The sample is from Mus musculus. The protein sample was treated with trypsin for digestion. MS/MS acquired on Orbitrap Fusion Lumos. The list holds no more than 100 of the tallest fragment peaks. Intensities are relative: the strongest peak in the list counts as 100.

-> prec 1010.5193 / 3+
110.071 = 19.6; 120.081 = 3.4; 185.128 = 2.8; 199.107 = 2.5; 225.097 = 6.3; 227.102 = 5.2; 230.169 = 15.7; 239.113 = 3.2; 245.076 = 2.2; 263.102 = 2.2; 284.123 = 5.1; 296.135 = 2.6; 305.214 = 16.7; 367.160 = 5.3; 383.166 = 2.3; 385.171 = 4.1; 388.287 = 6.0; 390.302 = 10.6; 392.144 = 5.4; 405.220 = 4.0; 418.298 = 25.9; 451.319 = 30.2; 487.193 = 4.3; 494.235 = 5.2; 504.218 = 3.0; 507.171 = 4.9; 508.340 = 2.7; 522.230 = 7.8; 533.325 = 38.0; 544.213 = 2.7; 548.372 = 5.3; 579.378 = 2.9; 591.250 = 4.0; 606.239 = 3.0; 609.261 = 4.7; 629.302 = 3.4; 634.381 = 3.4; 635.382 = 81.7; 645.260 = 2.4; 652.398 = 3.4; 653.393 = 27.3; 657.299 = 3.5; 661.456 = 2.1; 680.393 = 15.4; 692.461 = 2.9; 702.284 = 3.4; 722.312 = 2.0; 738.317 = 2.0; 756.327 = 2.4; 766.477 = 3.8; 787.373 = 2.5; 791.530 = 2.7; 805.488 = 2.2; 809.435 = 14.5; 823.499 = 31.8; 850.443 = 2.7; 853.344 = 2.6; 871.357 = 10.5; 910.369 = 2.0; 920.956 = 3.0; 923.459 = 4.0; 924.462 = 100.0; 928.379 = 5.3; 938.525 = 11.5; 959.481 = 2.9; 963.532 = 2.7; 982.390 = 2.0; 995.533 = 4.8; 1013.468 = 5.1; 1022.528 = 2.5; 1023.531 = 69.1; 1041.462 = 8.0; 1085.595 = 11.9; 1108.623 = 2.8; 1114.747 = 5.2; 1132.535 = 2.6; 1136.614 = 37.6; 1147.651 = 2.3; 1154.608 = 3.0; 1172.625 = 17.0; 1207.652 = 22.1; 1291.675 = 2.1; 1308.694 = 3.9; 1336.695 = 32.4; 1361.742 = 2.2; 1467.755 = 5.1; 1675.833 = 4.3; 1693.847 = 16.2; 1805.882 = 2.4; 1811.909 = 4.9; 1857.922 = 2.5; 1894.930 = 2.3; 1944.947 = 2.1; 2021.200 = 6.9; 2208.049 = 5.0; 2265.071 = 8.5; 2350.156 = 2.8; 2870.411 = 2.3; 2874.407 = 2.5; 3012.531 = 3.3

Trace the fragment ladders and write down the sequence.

A neutral mass of 3028.536 Da follows from the precursor at m/z 1010.5193 with charge 3+.

y fragments, read from the C-terminus, starting with one water and one proton (19.018):
y1 451.319: +432.301 = K(+304.21)
y? 653.393: +202.074 = a gap, perhaps A + M, or C + V, or D + S
y? 766.477: +113.084 = L/I
y? 823.499: +57.022 = G
y? 938.525: +115.026 = D
y? 1085.595: +147.070 = F
y? 1172.625: +87.030 = S
y? 1467.755: +295.130 = a gap, left open
y? 1693.847: +226.092 = a gap, perhaps E + P
y? 2350.156: +656.309 = a gap, left open
From the final y ion to the full peptide (MH+): 679.39 = a gap, left open

Starting from a proton (1.007), the b series reads from the N-terminus:
b1 418.298: +417.291 = L/I with the terminal +304.21
b2 533.325: +115.027 = D
b3 680.393: +147.068 = F
b4 809.435: +129.042 = E
b5 924.462: +115.027 = D
b6 1023.531: +99.069 = V
b7 1136.614: +113.083 = L/I
b8 1207.652: +71.038 = A
b9 1336.695: +129.043 = E
b? 1857.922: +521.227 = a gap, left open
b? 1944.947: +87.025 = S

These steps get as far as [+304.2071]-LDFEDVLAE[gap 226.092][gap 295.130]SFDGL[gap 202.074]K[+304.2071], leaving the gaps open. Mass does not tell L from I, so L stands for either.

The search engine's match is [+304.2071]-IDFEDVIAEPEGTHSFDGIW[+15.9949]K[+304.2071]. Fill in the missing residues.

226.092 Da is PE, whose residues add up to 226.095.
295.130 Da is GTH, whose residues add up to 295.128.
202.074 Da is W[+15.9949], whose residues add up to 202.074.
Calculated mass 3028.532 Da; observed 3028.536 Da.

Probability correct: 90%
Fragment assignments: 110.07 Imm-H, 120.08 Imm-F, 185.13 int. IA, 199.11 int. EP-CO, 225.10 int. HS, 227.10 int. EP, 239.11 int. TH, 245.08 int. ED, 263.10 int. DF, 284.12 int. PEG, 296.14 int. GTH, 305.21 cleaved tag, 383.17 int. GTHS, 385.17 int. PEGT, 390.30 a1, 392.14 int. DFE, 418.30 b1, 451.32 y1, 487.19 int. HSFD, 507.17 int. DFED, 522.23 int. PEGTH, 533.33 b2, 609.26 int. PEGTHS, 635.38 y2-H2O, 652.40 a3, 653.39 y2, 680.39 b3, 766.48 y3, 805.49 y4-H2O, 809.44 b4, 823.50 y4, 924.46 b5, 938.53 y5, 995.53 a6, 1023.53 b6, 1085.60 y6, 1108.62 a7, 1132.54 b18²⁺, 1136.61 b7, 1154.61 y7-H2O, 1172.63 y7, 1207.65 b8, 1291.68 y8-H2O, 1308.69 a9, 1336.70 b9, 1467.76 y10, 1675.83 y12-H2O, 1693.85 y12, 1857.92 b14, 1944.95 b15, 2350.16 y18